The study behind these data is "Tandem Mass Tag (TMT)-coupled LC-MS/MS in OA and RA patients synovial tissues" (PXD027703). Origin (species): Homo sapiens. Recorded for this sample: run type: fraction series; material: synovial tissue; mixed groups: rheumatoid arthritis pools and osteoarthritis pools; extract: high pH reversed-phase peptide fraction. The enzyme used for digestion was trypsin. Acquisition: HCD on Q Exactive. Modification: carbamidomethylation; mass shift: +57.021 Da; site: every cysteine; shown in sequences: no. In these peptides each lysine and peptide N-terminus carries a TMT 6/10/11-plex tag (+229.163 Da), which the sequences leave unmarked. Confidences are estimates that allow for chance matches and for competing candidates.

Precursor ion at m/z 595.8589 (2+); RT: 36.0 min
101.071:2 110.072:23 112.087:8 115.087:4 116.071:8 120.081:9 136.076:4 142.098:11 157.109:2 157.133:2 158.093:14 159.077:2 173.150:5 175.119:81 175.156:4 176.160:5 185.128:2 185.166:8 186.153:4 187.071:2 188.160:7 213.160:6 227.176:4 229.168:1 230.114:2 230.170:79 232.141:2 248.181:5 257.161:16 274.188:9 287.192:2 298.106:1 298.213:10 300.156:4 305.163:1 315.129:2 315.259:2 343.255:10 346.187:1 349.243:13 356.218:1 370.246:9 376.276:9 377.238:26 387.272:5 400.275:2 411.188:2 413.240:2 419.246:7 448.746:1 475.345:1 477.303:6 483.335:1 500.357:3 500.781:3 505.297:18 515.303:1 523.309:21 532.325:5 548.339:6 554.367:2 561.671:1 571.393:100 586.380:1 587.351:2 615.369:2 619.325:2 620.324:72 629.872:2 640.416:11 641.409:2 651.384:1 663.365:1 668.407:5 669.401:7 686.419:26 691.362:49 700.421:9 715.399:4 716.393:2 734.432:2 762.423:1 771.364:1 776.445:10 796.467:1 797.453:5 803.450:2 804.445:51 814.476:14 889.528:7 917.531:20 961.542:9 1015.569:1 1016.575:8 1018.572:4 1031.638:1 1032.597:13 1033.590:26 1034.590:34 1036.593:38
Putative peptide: FQN[Deamidated]ALLVR - 50% or FQN[Deamidated]ALIVR - 45%
These differ only by I and L, which have the same mass.
Assigned peaks under the best match:
  101.071 immonium Q
  112.087 immonium R-NH3
  120.081 immonium F
  157.109 y1-H2O
  157.133 internal AL-CO
  158.093 y1-NH3
  159.077 internal N[Deamidated]A-CO
  175.119 y1
  185.128 internal AL
  185.166 internal LV-CO
  187.071 internal N[Deamidated]A
  213.160 internal LV
  227.176 internal LL
  230.170 whole tag
  257.161 y2-NH3
  274.188 y2
  298.213 internal ALL
  300.156 internal N[Deamidated]AL
  315.129 internal QN[Deamidated]A
  349.243 a1
  370.246 y3-NH3
  377.238 b1
  387.272 y3
  413.240 internal N[Deamidated]ALL
  477.303 a2
  500.357 y4
  505.297 b2
  554.367 y5-NH3
  571.393 y5
  587.351 parent-NH3 2+
  620.324 b3
  663.365 a4
  686.419 y6
  691.362 b4
  797.453 y7-NH3
  804.445 b5
  814.476 y7
  917.531 b6